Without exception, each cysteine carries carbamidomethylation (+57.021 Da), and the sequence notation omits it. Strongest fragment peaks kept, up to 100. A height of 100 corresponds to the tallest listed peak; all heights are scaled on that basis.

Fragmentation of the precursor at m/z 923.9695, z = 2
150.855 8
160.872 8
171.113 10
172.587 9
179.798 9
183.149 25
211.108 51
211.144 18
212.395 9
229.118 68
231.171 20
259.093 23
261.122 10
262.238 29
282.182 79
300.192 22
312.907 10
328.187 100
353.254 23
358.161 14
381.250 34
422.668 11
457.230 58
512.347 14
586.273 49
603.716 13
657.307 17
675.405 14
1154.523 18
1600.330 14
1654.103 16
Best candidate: (ac)-SVVEEATDDALYPIAVL
Estimated confidence: high, 99%
Could also be: nothing close
Precursor error: -0.2 ppm; Source protein: Probable serine/threonine-protein phosphatase PP2A regulatory subunit (paa-1, Q09543); Protein positions: 2-18; Protein's organism: Caenorhabditis elegans; Residues the ladder does not order: S1-V2, T7-L11, P13-A15, V16-L17
Ions assigned:
231.171  y2+ +VL
512.347  y5+ +PIA
675.405  y6+ +Y
229.118  b2+ +(ac)-SV
328.187  b3+ +V
457.230  b4+ +E
586.273  b5+ +E
657.307  b6+ +A
211.108  b2-H2O+
1154.523  b11-H2O+
300.192  a3+
171.113  internal AV
183.149  internal PI-CO
211.144  internal PI
259.093  internal EE
261.122  internal YP
282.182  internal PIA
358.161  internal VEE
381.250  internal PIAV

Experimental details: The sample was obtained from Caenorhabditis elegans. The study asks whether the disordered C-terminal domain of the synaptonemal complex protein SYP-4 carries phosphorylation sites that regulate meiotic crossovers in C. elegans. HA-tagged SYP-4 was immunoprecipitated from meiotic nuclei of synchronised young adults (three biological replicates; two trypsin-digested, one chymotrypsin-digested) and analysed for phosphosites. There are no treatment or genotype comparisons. Experimental condition: strain: syp-4::ha(ie29); gfp::cosa-1(meIs8); genotype: HA-tagged SYP-4, GFP-tagged COSA-1; material: meiotic nuclei from germline; time: young adult (48 hours after L1); medium: peptone-enriched nematode growth medium with E. coli OP50; treatment: bait: anti-HA antibody (SYP-4::HA); extract: anti-HA immunoprecipitation, in-gel digestion. The digest was prepared with chymotrypsin.